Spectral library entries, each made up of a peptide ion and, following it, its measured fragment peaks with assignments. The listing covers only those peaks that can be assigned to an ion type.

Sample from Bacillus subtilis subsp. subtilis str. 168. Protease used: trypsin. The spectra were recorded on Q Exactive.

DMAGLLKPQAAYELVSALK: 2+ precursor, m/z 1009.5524
moz:129.103 y:721 label:y1-H2O
moz:147.113 y:186 label:y1
moz:242.187 y:306 label:y2-H2O
moz:247.076 y:162 label:b2
moz:260.198 y:165 label:y2
moz:375.135 y:583 label:b4
moz:418.268 y:151 label:y4
moz:460.222 y:144 label:a5
moz:488.220 y:609 label:b5
moz:601.299 y:276 label:b6
moz:1289.712 y:999 label:y12
Match probability: 0.99